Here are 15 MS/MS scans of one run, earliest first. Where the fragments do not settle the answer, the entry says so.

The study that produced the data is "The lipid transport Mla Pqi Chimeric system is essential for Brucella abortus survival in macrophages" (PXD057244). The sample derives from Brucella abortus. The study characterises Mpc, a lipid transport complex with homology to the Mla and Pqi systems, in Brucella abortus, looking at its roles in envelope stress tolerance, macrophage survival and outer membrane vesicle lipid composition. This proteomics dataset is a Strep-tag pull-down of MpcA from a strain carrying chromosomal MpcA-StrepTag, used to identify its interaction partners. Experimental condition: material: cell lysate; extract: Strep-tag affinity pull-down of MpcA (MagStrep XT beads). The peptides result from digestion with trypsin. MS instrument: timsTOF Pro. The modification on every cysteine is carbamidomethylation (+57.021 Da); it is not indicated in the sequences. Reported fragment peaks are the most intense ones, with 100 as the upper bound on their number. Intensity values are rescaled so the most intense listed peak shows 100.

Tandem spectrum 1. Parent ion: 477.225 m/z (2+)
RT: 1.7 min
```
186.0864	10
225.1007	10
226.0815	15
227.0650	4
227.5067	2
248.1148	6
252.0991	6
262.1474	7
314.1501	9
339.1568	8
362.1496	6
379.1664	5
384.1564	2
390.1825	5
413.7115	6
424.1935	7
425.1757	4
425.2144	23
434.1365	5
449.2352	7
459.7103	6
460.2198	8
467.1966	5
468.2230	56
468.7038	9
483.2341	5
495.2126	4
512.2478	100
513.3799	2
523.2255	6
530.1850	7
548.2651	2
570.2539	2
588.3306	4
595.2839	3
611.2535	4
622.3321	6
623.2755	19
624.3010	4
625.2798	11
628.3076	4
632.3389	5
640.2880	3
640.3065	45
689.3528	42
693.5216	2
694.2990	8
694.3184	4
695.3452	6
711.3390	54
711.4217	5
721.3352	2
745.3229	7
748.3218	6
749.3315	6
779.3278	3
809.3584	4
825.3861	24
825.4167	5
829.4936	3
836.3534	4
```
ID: QNAQSYSR
Reliability: secure, 99%
What each peak is:
m/z 512.2478: y4
m/z 468.2230: p-H2O(2+)
m/z 711.3390: y6
m/z 640.3065: y5
m/z 825.3861: y7
m/z 425.2144: y3
m/z 623.2755: y5-NH3
m/z 226.0815: b2-NH3
m/z 186.0864: int. NA
m/z 225.1007: b2-H2O
m/z 314.1501: b3
m/z 468.7038: p-NH3(2+)
m/z 424.1935: b4-H2O
m/z 262.1474: y2
m/z 248.1148: y4-NH3(2+)
m/z 425.1757: b4-NH3
m/z 495.2126: y4-NH3
m/z 694.3184: y6-NH3
m/z 779.3278: b7

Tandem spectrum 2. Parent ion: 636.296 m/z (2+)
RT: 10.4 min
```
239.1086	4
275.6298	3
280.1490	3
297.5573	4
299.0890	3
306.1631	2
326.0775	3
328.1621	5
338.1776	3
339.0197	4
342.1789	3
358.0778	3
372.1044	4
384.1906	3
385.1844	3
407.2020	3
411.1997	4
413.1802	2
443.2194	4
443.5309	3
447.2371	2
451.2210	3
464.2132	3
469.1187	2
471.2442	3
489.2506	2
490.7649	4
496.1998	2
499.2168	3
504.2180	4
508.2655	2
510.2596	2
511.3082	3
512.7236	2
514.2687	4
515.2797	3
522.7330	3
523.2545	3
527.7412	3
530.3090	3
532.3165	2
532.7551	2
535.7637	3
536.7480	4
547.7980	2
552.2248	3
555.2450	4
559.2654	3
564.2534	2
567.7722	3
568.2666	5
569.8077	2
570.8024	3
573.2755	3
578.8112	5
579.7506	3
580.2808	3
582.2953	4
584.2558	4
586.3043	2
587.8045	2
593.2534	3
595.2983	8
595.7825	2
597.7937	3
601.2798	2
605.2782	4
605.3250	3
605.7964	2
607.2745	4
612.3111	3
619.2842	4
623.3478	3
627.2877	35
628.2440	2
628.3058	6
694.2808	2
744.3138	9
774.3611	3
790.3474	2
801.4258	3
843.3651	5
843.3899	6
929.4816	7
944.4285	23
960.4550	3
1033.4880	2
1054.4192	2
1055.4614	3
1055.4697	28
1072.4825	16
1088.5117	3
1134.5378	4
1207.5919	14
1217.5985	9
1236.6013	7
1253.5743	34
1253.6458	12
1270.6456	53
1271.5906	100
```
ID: HTM[Oxidation]LHEQMTK
Reliability: uncertain, 60%
Also possible: HTMLHEQM[Oxidation]TK (outside chance, 25%)
What each peak is, assuming the first:
m/z 1271.5906: p
m/z 627.2877: p-H2O(2+)
m/z 619.2842: y5-NH3
m/z 1134.5378: y9
m/z 567.7722: y9(2+)
m/z 559.2654: y9-NH3(2+)
m/z 512.7236: b8(2+)
m/z 1033.4880: y8
m/z 489.2506: y4-H2O

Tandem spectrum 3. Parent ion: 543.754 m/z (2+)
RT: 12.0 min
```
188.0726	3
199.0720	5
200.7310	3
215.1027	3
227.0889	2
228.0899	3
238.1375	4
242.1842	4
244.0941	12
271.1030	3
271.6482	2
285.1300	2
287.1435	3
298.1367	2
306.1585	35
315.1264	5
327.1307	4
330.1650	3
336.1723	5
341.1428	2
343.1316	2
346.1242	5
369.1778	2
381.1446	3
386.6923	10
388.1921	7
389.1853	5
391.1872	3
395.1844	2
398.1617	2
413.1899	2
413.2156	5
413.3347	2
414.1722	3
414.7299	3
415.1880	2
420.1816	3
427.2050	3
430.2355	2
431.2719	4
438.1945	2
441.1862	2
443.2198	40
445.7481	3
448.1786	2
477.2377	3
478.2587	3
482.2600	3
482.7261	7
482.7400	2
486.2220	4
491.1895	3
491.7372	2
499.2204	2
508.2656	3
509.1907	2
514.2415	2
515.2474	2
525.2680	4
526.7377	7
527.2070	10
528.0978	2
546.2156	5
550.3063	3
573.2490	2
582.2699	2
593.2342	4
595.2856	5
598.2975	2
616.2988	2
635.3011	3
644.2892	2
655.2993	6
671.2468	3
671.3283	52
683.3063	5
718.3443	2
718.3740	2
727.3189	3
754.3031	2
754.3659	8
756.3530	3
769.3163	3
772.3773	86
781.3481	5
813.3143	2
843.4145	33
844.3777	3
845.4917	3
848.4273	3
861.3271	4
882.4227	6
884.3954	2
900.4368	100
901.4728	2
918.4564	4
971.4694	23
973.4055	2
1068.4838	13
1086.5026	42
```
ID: DAGATEVHMR
Reliability: secure, 99%
What each peak is:
m/z 900.4368: y8
m/z 772.3773: y6
m/z 671.3283: y5
m/z 1086.5026: p
m/z 443.2198: y3
m/z 306.1585: y2
m/z 843.4145: y7
m/z 971.4694: y9
m/z 244.0941: b3
m/z 386.6923: y6(2+)
m/z 527.2070: b6-H2O
m/z 754.3659: y6-H2O
m/z 882.4227: y8-H2O
m/z 315.1264: b4
m/z 336.1723: y5(2+)
m/z 781.3481: b8
m/z 525.2680: y4-NH3
m/z 330.1650: int. TEV
m/z 477.2377: y9-H2O(2+)
m/z 644.2892: b7
m/z 398.1617: b5-H2O

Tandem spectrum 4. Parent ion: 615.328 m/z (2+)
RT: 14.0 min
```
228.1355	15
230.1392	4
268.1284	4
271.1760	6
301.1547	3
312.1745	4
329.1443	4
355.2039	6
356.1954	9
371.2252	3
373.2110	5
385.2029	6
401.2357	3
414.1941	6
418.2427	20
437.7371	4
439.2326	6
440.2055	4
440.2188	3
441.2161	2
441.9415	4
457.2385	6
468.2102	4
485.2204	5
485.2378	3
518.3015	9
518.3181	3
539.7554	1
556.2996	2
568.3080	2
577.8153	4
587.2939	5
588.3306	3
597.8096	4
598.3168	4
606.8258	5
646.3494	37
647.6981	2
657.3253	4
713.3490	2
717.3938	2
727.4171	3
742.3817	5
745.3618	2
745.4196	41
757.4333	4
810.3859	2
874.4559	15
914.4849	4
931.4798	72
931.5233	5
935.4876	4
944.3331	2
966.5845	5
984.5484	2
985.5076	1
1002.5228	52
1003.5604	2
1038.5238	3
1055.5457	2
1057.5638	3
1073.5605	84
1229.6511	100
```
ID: GVAAGEVEVKDR
Reliability: secure, 99%
What each peak is:
m/z 1229.6511: p
m/z 1073.5605: y10
m/z 931.4798: y8
m/z 1002.5228: y9
m/z 745.4196: y6
m/z 646.3494: y5
m/z 418.2427: y3
m/z 228.1355: b3
m/z 874.4559: y7
m/z 356.1954: b5
m/z 457.2385: y8-H2O(2+)
m/z 606.8258: p-NH3(2+)
m/z 373.2110: y6(2+)
m/z 577.8153: y11-H2O(2+)
m/z 437.7371: y7(2+)
m/z 329.1443: int. AAGE
m/z 485.2378: b6
m/z 1038.5238: b11-NH3
m/z 727.4171: y6-H2O
m/z 1055.5457: b11
m/z 713.3490: b8
m/z 985.5076: y9-NH3

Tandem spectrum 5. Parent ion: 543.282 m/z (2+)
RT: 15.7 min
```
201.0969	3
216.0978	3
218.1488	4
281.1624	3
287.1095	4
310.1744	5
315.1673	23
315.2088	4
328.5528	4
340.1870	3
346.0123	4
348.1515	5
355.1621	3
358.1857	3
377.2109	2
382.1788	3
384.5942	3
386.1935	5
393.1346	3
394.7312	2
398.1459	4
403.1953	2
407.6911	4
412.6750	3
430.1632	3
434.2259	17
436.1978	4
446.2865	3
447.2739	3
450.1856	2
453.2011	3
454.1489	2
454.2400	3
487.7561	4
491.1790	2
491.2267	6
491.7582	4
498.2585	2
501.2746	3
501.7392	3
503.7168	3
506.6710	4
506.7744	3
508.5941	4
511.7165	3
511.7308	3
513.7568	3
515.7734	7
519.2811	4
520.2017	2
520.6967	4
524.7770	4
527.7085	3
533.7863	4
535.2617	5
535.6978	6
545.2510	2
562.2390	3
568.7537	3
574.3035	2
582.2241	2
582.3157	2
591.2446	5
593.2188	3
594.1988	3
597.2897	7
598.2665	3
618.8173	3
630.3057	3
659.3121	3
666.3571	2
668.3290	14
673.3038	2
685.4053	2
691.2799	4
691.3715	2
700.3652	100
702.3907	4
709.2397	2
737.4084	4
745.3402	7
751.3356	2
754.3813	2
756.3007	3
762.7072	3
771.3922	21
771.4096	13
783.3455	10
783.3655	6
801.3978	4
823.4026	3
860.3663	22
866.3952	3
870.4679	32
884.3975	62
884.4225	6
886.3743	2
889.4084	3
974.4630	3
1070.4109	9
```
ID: KWFGHDPAK
Reliability: probable, 90%
What each peak is:
m/z 771.3922: y7
m/z 386.1935: b6(2+)
m/z 315.2088: y3
m/z 519.2811: b4
m/z 501.2746: b4-H2O

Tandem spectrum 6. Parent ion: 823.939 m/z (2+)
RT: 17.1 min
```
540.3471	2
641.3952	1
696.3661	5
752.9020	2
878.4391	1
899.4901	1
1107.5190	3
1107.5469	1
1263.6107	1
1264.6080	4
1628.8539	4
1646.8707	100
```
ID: AAIKGVTEETTTGVNR
Reliability: probable, 90%
What each peak is:
m/z 1646.8707: p
m/z 696.3661: y13(2+)
m/z 1107.5190: y10
m/z 540.3471: b6
m/z 752.9020: y14(2+)
m/z 641.3952: b7
m/z 1263.6107: y12
m/z 899.4901: b9

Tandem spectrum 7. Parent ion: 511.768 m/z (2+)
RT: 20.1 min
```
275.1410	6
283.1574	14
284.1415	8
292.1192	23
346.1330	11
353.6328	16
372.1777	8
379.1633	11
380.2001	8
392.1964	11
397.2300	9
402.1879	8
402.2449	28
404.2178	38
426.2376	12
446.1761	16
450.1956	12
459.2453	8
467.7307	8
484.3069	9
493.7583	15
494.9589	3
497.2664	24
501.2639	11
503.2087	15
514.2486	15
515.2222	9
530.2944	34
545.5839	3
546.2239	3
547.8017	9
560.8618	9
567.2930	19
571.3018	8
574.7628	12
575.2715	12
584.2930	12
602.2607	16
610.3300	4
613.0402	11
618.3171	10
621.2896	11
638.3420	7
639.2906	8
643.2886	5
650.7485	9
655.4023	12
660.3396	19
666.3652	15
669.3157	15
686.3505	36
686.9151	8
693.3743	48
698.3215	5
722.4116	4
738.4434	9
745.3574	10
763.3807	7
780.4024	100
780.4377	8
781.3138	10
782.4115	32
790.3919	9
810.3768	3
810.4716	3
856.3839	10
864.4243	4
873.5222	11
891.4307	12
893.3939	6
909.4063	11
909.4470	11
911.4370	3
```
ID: LESYQLGGR
Reliability: secure, 99%
What each peak is:
m/z 780.4024: y7
m/z 693.3743: y6
m/z 530.2944: y5
m/z 402.2449: y4
m/z 891.4307: y8-H2O
m/z 909.4470: y8
m/z 379.1633: int. SYQ
m/z 621.2896: b5
m/z 763.3807: y7-NH3

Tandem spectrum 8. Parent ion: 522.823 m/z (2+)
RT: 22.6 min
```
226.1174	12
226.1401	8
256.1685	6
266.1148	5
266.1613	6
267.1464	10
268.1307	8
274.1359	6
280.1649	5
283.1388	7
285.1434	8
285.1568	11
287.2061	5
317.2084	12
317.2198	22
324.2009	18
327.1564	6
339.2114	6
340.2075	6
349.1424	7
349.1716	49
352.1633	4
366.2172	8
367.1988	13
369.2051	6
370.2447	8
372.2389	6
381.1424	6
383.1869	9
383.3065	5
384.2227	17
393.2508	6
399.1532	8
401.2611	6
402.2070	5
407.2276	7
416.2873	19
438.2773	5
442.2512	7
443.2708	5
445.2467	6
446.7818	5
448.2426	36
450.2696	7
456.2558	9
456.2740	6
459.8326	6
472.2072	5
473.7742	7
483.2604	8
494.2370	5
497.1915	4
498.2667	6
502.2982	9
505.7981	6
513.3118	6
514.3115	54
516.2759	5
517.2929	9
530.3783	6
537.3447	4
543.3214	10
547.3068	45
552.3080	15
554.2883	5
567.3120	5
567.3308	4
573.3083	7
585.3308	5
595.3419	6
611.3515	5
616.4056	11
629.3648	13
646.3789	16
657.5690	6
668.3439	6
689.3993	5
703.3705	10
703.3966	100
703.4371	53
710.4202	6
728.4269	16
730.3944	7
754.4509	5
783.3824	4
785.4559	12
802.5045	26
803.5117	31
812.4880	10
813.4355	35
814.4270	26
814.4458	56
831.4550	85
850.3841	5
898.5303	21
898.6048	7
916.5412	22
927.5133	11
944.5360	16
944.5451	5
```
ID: KNVSSLVGLK
Reliability: secure, 99%
What each peak is:
m/z 514.3115: p-NH3(2+)
m/z 703.4371: y7
m/z 802.5045: y8
m/z 317.2198: y3
m/z 916.5412: y9
m/z 898.5303: b9
m/z 416.2873: y4
m/z 324.2009: b3-H2O
m/z 384.2227: b8-H2O(2+)
m/z 728.4269: b7
m/z 629.3648: b6
m/z 785.4559: b8
m/z 226.1174: b2-NH3
m/z 616.4056: y6
m/z 450.2696: y9-NH3(2+)
m/z 498.2667: b5-H2O
m/z 710.4202: b7-H2O
m/z 516.2759: b5
m/z 611.3515: b6-H2O
Apparently also in the isolation window: VLQGVVVSDK (2+), giving y3 349.1716, y4 448.2426, y5 547.3068, y6 646.3789, y7 703.3966, y8 831.4550, y9 944.5451

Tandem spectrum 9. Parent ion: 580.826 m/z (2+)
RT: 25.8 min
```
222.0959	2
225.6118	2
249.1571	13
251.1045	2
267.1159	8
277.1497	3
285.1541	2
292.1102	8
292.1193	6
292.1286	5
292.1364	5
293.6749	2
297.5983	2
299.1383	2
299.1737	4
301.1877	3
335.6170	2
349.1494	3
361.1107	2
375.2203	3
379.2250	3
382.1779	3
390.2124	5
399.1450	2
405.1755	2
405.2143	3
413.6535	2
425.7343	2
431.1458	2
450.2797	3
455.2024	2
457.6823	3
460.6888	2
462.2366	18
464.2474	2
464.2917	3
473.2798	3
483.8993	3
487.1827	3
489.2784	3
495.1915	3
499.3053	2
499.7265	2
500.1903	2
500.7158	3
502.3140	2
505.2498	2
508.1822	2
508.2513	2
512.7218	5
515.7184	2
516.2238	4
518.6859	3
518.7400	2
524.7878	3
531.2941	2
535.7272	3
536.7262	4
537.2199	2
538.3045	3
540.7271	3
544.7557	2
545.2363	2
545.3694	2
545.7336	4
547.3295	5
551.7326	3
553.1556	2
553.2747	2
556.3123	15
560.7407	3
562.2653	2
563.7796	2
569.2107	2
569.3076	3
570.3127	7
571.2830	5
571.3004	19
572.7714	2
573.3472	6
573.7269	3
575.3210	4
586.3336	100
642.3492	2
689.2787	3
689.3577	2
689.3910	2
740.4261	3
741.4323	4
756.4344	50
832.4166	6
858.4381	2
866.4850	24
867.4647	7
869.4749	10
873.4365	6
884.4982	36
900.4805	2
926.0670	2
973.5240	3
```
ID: LYQGLPVSQR
Reliability: secure, 99%
What each peak is:
m/z 586.3336: y5
m/z 756.4344: y7
m/z 884.4982: y8
m/z 866.4850: y8-H2O
m/z 462.2366: b4
m/z 249.1571: a2
m/z 867.4647: y8-NH3
m/z 547.3295: a5
m/z 390.2124: y3
m/z 292.1286: int. YQ
m/z 299.1737: int. QGL
m/z 575.3210: b5
m/z 349.1494: int. YQG
m/z 405.2143: b3
m/z 489.2784: y4
m/z 569.3076: y5-NH3
m/z 293.6749: y5(2+)
m/z 285.1541: y5-NH3(2+)

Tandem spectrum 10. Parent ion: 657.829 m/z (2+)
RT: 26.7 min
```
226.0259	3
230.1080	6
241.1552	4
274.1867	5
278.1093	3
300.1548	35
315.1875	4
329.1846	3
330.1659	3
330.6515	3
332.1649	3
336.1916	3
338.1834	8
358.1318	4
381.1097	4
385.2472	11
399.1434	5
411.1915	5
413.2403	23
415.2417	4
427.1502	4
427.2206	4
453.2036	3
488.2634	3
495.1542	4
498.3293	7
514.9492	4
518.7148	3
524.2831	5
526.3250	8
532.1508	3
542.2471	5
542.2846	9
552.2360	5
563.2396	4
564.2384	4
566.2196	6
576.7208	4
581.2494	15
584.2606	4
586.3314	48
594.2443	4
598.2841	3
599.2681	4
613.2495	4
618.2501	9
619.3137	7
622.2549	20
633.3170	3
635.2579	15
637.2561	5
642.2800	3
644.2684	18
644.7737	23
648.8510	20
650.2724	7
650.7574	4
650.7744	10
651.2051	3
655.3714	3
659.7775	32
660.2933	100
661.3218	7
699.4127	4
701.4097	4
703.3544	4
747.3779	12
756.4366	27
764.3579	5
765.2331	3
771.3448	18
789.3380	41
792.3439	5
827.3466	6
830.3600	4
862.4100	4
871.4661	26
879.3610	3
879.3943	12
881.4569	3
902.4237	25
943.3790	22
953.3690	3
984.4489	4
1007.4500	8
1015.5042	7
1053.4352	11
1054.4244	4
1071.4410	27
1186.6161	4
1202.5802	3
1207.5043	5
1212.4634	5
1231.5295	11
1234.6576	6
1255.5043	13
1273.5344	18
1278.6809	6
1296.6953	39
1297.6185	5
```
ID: IGEILEPGDESR
Reliability: probable, 90%
What each peak is:
m/z 660.2933: y6
m/z 789.3380: y7
m/z 300.1548: b3
m/z 902.4237: y8
m/z 413.2403: b4
m/z 385.2472: a4
m/z 526.3250: b5
m/z 498.3293: a5
m/z 1015.5042: y9
m/z 563.2396: y5
m/z 655.3714: b6
m/z 330.6515: y6(2+)
m/z 642.2800: y6-H2O

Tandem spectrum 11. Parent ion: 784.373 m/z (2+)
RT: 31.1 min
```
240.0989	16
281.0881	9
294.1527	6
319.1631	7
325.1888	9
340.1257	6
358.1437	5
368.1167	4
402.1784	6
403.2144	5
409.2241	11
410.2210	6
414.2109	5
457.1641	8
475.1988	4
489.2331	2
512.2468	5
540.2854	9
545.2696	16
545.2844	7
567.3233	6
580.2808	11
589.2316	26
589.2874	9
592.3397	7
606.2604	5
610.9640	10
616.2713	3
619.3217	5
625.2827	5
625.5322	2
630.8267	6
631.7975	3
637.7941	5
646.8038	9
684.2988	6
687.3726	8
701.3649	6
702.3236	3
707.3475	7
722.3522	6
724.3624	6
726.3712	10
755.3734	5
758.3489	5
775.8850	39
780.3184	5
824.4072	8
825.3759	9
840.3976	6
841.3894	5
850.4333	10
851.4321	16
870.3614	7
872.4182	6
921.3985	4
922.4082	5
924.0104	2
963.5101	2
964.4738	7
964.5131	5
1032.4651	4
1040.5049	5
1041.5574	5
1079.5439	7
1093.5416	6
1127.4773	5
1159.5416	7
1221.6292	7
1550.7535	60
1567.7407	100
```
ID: IYSDHIDVTDSFR
Reliability: probable, 90%
What each peak is:
m/z 1567.7407: p
m/z 545.2696: y9(2+)
m/z 409.2241: y3
m/z 707.3475: y6-NH3
m/z 1159.5416: b10
m/z 724.3624: y6
m/z 637.7941: y11-NH3(2+)
m/z 625.2827: y5
m/z 616.2713: b5

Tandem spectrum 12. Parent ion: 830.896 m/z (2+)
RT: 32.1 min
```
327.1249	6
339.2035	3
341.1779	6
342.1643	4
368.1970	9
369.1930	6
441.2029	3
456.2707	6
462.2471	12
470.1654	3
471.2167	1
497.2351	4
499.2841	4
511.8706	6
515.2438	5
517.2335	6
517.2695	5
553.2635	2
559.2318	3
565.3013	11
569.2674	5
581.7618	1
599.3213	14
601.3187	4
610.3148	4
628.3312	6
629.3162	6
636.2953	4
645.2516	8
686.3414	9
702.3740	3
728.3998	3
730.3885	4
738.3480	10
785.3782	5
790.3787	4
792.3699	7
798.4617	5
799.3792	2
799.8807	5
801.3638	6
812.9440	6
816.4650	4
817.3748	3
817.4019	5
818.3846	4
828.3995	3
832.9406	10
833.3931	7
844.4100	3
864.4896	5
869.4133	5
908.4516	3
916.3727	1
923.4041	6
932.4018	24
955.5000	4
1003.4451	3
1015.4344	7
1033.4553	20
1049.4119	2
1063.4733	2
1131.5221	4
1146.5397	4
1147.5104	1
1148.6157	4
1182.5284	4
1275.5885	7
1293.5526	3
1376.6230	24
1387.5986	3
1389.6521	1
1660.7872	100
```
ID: ANVTELTDMSHGMVR
Reliability: secure, 99%
What each peak is:
m/z 1660.7872: p
m/z 932.4018: y8
m/z 1376.6230: y12
m/z 1033.4553: y9
m/z 462.2471: y4
m/z 738.3480: y13(2+)
m/z 368.1970: b4-H2O
m/z 686.3414: y6
m/z 1275.5885: y11
m/z 1015.4344: y9-H2O
m/z 628.3312: b6
m/z 517.2335: y9(2+)
m/z 515.2438: b5
m/z 1146.5397: y10
m/z 1182.5284: b11-NH3
m/z 497.2351: b5-H2O
m/z 610.3148: b6-H2O
m/z 817.3748: y7
m/z 844.4100: b8
m/z 1387.5986: b13
m/z 799.3792: y7-H2O

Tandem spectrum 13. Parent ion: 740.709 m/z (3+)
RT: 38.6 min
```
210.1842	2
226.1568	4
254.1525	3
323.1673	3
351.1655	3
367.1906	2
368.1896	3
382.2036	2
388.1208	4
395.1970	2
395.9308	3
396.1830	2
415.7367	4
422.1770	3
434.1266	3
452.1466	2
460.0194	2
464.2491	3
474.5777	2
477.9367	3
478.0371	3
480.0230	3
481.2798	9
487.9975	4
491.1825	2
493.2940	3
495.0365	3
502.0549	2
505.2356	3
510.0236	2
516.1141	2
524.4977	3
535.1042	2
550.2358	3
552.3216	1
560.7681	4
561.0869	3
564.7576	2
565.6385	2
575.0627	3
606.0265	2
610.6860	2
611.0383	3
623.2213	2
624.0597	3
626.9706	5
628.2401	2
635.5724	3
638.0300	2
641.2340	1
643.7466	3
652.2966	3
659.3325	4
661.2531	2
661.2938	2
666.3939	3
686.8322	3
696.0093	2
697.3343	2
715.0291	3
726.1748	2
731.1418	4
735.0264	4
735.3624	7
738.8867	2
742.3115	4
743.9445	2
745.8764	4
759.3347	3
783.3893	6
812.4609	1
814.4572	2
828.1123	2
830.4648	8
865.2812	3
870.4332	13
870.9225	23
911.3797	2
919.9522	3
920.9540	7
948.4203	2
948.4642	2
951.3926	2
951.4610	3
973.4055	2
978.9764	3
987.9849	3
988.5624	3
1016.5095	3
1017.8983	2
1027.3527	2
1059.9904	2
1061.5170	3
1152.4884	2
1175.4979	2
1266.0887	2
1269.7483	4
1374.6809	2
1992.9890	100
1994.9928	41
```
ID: LNPGVSSSSFDLADPARPFSR
Reliability: probable, 90%
What each peak is:
m/z 1992.9890: y19
m/z 870.4332: y16(2+)
m/z 481.2798: b5
m/z 830.4648: y7
m/z 735.3624: p-NH3(3+)+i
m/z 783.3893: y14(2+)
m/z 735.0264: p-NH3(3+)
m/z 415.7367: y7(2+)
m/z 464.2491: b5-NH3
m/z 919.9522: y17(2+)
m/z 987.9849: y19-H2O(2+)
m/z 254.1525: int. PGV
m/z 1016.5095: y9
m/z 1374.6809: y12-NH3
m/z 382.2036: b4
m/z 948.4642: y18(2+)
m/z 812.4609: y7-H2O

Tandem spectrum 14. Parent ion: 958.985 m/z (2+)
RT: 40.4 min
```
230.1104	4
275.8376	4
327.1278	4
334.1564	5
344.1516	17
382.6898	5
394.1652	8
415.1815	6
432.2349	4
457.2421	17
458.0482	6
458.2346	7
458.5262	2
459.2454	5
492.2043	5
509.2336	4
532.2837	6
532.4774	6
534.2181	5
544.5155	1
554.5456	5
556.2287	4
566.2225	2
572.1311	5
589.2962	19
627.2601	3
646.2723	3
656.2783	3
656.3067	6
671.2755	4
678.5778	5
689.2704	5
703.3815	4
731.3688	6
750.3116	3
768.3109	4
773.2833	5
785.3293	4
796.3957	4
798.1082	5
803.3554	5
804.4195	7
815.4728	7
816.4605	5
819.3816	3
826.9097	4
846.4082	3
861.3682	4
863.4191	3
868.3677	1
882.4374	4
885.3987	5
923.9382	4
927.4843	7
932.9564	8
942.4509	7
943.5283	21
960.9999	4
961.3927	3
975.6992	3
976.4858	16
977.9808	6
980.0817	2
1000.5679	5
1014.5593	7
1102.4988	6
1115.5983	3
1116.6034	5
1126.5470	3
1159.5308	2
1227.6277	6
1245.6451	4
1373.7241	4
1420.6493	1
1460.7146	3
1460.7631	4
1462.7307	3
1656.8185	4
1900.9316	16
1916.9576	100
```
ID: TQNISEETAQIIDAEVR
Reliability: secure, 99%
What each peak is:
m/z 1916.9576: p
m/z 943.5283: y8
m/z 589.2962: y5
m/z 457.2421: b4
m/z 344.1516: b3
m/z 1014.5593: y9
m/z 815.4728: y7
m/z 415.1815: int. DAEV
m/z 1227.6277: y11-NH3
m/z 1102.4988: b10
m/z 885.3987: b8-H2O
m/z 785.3293: b7-NH3
m/z 230.1104: b2
m/z 327.1278: b3-NH3
m/z 656.2783: b6-NH3
m/z 1115.5983: y10
m/z 1460.7146: y13

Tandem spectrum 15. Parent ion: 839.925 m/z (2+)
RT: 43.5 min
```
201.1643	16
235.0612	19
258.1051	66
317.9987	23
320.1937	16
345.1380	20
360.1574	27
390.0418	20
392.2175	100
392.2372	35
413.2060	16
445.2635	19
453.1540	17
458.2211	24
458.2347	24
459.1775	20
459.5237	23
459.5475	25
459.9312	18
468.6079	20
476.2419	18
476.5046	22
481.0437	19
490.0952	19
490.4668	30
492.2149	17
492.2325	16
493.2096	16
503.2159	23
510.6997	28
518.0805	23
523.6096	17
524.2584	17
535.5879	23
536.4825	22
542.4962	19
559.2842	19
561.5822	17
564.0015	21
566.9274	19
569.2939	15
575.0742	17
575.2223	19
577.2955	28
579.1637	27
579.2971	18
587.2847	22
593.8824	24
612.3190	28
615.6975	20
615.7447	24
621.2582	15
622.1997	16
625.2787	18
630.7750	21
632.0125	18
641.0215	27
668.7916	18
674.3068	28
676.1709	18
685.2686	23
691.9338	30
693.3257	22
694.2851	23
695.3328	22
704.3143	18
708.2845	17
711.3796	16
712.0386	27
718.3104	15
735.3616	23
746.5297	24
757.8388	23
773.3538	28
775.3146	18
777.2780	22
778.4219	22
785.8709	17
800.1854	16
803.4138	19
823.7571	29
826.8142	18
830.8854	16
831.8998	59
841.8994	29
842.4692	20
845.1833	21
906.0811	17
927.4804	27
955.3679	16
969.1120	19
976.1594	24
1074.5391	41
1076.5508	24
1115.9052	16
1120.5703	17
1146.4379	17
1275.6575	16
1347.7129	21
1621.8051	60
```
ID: GAEISFFSPLADEAPK
Reliability: probable, 90%
What each peak is:
m/z 258.1051: b3
m/z 1621.8051: y15
m/z 1074.5391: y10
m/z 927.4804: y9
m/z 458.2211: b5
m/z 587.2847: b6-H2O
m/z 1120.5703: b11
m/z 711.3796: y13(2+)